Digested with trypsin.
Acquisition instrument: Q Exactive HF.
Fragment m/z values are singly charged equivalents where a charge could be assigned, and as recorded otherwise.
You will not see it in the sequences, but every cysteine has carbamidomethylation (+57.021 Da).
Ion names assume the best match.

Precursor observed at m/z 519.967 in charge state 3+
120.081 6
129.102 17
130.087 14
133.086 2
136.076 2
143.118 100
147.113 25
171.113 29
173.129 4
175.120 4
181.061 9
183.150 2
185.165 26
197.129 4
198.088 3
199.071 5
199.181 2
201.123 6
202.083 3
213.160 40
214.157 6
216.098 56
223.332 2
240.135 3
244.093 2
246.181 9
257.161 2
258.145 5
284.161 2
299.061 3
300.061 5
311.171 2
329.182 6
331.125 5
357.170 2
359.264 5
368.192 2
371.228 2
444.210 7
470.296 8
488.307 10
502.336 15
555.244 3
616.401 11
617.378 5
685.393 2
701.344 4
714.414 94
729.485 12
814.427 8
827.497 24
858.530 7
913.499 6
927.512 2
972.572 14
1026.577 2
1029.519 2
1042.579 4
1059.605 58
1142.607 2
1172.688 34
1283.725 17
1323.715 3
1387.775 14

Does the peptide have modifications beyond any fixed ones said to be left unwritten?
Modifications to report: none.

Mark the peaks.
* 147.113 = y1
* 246.181 = y2
* 359.264 = y3
* 488.307 = y4
* 616.401 = y5
* 729.485 = y6
* 858.530 = y7
* 972.572 = y8
* 1059.605 = y9
* 1172.688 = y10
* 1387.775 = y12
* 171.113 = b2
* 258.145 = b3
* 129.102 = y1-H2O
* 130.087 = y1-NH3
* 470.296 = y4-H2O
* 1042.579 = y9-NH3
* 1283.725 = y11-NH3
* 685.393 = y12-H2O++
* 240.135 = b3-H2O
* 368.192 = b4-H2O
* 143.118 = a2
* 173.129 = internal LS-CO
* 185.165 = internal LV-CO
* 198.088 = internal SQ-H2O
* 201.123 = internal LS
* 202.083 = internal SN
* 213.160 = internal LV
* 216.098 = internal SQ
* 244.093 = internal NE
* 311.171 = internal LSQ-H2O
* 329.182 = internal LSQ
* 331.125 = internal SNE
* 371.228 = internal EIK
* 444.210 = internal ISNE

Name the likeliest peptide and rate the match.
GLSQISNEIKELVK
Probability: 0.99

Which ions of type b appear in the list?
b2 and b3.

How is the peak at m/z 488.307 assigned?
The peak at m/z 488.307 is y4: the last 4 residues (ELVK), charge 1+.

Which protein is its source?
Dihydrolipoyllysine-residue acetyltransferase component of pyruvate dehydrogenase complex, mitochondrial (LAT1, P12695, Saccharomyces cerevisiae), residues 366 to 379.